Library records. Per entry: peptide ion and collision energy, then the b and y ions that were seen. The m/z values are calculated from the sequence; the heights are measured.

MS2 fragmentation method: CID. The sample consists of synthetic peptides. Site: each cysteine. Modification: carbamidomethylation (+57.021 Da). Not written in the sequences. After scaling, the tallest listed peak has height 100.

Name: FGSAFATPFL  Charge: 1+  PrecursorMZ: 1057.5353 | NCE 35
682.320   100 (b7), 926.441   38 (b9), 477.271   38 (y4), 376.223   22 (y3), 548.308   10 (y5), 510.235   9 (b5), 695.376   8 (y6), 581.272   6 (b6), 766.413   5 (y7), 779.372   4 (b8)
363.166   3 (b4), 853.445   2 (y8), 910.467   1 (y9)

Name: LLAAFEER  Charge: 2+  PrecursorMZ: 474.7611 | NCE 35
722.347   100 (y6), 227.175   31 (b2), 580.273   27 (y4), 651.310   24 (y5), 298.213   12 (b3), 369.250   10 (b4), 433.204   9 (y3), 516.318   4 (b5), 304.162   4 (y2), 835.431   3 (y7)
361.677   3 (y6 2+), 645.361   2 (b6), 418.219   2 (y7 2+), 774.403   1 (b7), 175.119   1 (y1), 290.640   1 (y4 2+), 326.158   1 (y5 2+)

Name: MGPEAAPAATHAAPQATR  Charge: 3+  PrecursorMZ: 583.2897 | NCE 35
631.834   100 (y13 2+), 667.352   90 (y14 2+), 596.315   82 (y12 2+), 808.911   75 (y17 2+), 780.400   29 (y16 2+), 731.873   23 (y15 2+), 557.239   15 (b6), 572.315   12 (y5), 486.202   11 (b5), 714.389   11 (y7)
643.352   9 (y6), 426.228   8 (y8 2+), 415.165   7 (b4), 553.258   6 (b12 2+), 286.122   4 (b3), 286.661   4 (y5 2+), 512.270   3 (y10 2+), 476.752   3 (y9 2+), 851.448   3 (y8), 517.740   2 (b11 2+)
547.789   2 (y11 2+), 897.413   1 (b10), 189.069   1 (b2), 952.496   1 (y9), 796.366   1 (b9), 1191.623   1 (y12), 736.851   1 (b16 2+), 322.180   1 (y6 2+), 725.329   1 (b8), 588.777   1 (b13 2+)
1023.533   1 (y10), 787.375   1 (b17 2+), 276.167   1 (y2), 175.119   1 (y1), 637.303   1 (b14 2+), 475.262   1 (y4), 347.204   1 (y3), 1176.547   1 (b13), 238.135   1 (y4 2+), 701.333   1 (b15 2+)
1094.570   1 (y11), 1034.472   1 (b11), 1262.660   1 (y13)

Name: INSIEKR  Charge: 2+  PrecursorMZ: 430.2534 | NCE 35
632.373   100 (y5), 373.711   71 (y6 2+), 303.214   70 (y2), 228.134   27 (b2), 545.341   23 (y4), 316.690   21 (y5 2+), 746.416   18 (y6), 557.293   14 (b5), 175.119   12 (y1), 315.166   11 (b3)
685.388   2 (b6), 343.198   1 (b6 2+), 432.257   1 (y3), 273.174   1 (y4 2+)

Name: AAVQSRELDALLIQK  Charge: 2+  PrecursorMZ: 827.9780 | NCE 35
970.495   100 (b9), 685.461   65 (y6), 1380.785   48 (b13), 1267.700   45 (b12), 1154.616   41 (b11), 1041.532   32 (b10), 800.488   26 (y7), 577.812   16 (b11 2+), 792.459   14 (y14 2+), 1508.843   14 (b14)
634.354   13 (b12 2+), 501.340   13 (y4), 742.384   12 (b7), 1042.614   12 (y9), 388.255   10 (y3), 521.270   9 (b10 2+), 275.171   9 (y2), 614.424   8 (y5), 690.896   7 (b13 2+), 485.751   5 (b9 2+)
613.342   5 (b6), 855.468   5 (b8), 1285.747   3 (y11), 707.407   3 (y12 2+), 913.572   3 (y8), 643.377   2 (y11 2+), 1198.715   2 (y10), 457.241   1 (b5), 457.289   1 (y8 2+), 1413.806   1 (y12)
370.208   1 (b4), 428.238   1 (b8 2+)

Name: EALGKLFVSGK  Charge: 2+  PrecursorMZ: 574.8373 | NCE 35
474.797   100 (y9 2+), 510.316   94 (y10 2+), 835.504   82 (y8), 650.387   59 (y6), 537.303   53 (y5), 291.166   28 (y3), 390.235   26 (y4), 948.588   24 (y9), 418.255   22 (y8 2+), 778.482   20 (y7)
201.087   15 (b2), 1019.625   14 (y10), 858.508   14 (b8), 612.372   12 (b6), 945.540   12 (b9), 1002.562   11 (b10), 499.287   10 (b5), 759.440   10 (b7), 204.134   9 (y2), 314.171   8 (b3)
380.224   7 (b7 2+), 473.274   6 (b9 2+), 371.193   5 (b4), 269.155   2 (y5 2+), 250.147   1 (b5 2+)

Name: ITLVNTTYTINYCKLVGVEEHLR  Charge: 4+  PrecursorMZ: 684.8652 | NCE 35
803.746   100 (y20 3+), 770.723   93 (y19 3+), 875.123   81 (y22 3+), 997.512   18 (y16 2+), 732.709   15 (y18 3+), 915.980   11 (y15 2+), 839.437   10 (y7), 665.344   10 (y16 3+), 808.914   10 (y13 2+), 1048.036   9 (y17 2+)
1155.581   9 (y19 2+), 215.139   7 (b2), 699.026   6 (y17 3+), 1098.560   6 (y18 2+), 865.456   5 (y14 2+), 843.432   5 (b14 2+), 427.292   4 (b4), 554.305   4 (y4), 610.989   3 (y15 3+), 577.307   3 (y14 3+)
425.262   3 (y3), 1156.596   2 (b20 2+), 420.222   2 (y7 2+), 751.893   2 (y12 2+), 642.382   2 (b6), 328.223   2 (b3), 1205.115   2 (y20 2+), 782.416   2 (y6), 938.505   2 (y8), 469.756   2 (y8 2+)
978.019   2 (b17 2+), 541.334   2 (b5), 590.346   1 (y10 2+), 899.974   1 (b15 2+), 854.781   1 (b22 3+), 906.493   1 (b8), 817.086   1 (b21 3+), 501.598   1 (y12 3+), 743.430   1 (b7), 539.612   1 (y13 3+)
288.203   1 (y2), 526.298   1 (y9 2+), 1007.541   1 (b9), 213.135   1 (y3 2+), 1051.589   1 (y9), 277.656   1 (y4 2+), 342.177   1 (y5 2+), 261.477   1 (y6 3+), 949.508   1 (b16 2+), 391.711   1 (y6 2+)
447.243   1 (y11 3+), 1027.553   1 (b18 2+), 1120.625   1 (b10), 393.900   1 (y10 3+), 351.201   1 (y9 3+), 228.454   1 (y5 3+), 280.484   1 (y7 3+), 1234.668   1 (b11), 1397.731   1 (b12), 1339.715   1 (y11)
1281.667   1 (b22 2+), 1898.009   1 (b16), 1616.821   1 (y13)

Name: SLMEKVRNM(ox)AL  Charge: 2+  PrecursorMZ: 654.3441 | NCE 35
554.286   100 (y9 2+), 588.797   84 (b10 2+), 589.301   84 (b5), 620.318   71 (y5), 719.387   67 (y6), 847.482   42 (y7), 488.766   41 (y8 2+), 976.524   35 (y8), 688.370   30 (b6), 844.471   22 (b7)
553.278   22 (b9 2+), 461.206   20 (b4), 479.761   18 (b8 2+), 1107.565   16 (y9), 610.828   14 (y10 2+), 424.245   12 (y7 2+), 958.514   11 (b8), 332.164   8 (b3), 464.217   6 (y4), 201.123   5 (b2)
350.174   2 (y3), 1105.549   2 (b9), 344.689   1 (b6 2+), 360.197   1 (y6 2+), 203.139   1 (y2), 295.154   1 (b5 2+)

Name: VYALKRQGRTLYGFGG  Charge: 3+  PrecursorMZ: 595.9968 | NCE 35
762.426   100 (y14 2+), 827.465   100 (b14 2+), 753.931   51 (b13 2+), 725.420   29 (b12 2+), 843.957   21 (y15 2+), 726.907   16 (y13 2+), 855.976   11 (b15 2+), 670.365   9 (y12 2+), 263.139   5 (b2), 606.318   4 (y11 2+)
587.346   3 (b10 2+), 643.888   3 (b11 2+), 334.176   3 (b3), 536.822   2 (b9 2+), 280.129   2 (y3), 500.214   1 (y5), 575.355   1 (b5), 528.267   1 (y10 2+), 447.260   1 (b4), 464.238   1 (y9 2+)
731.456   1 (b6), 337.151   1 (y4), 1055.527   1 (y10), 366.232   1 (b6 2+), 927.468   1 (y9), 714.346   1 (y7), 430.261   1 (b7 2+), 613.298   1 (y6), 859.515   1 (b7), 870.447   1 (y8)
435.727   1 (y8 2+), 916.536   1 (b8), 288.181   1 (b5 2+), 1449.833   1 (b12), 1173.685   1 (b10)

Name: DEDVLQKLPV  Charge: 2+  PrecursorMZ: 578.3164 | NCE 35
941.494   100 (b8), 215.139   55 (y2), 519.777   9 (b9 2+), 456.282   7 (y8 2+), 456.318   7 (y4), 697.461   7 (y6), 828.410   6 (b7), 459.172   5 (b4), 700.315   5 (b6), 360.104   3 (b3)
328.223   3 (y3), 471.251   2 (b8 2+), 911.556   2 (y8), 245.077   1 (b2), 796.529   1 (y7), 584.377   1 (y5), 414.709   1 (b7 2+), 572.256   1 (b5), 349.234   1 (y6 2+), 1040.599   1 (y9)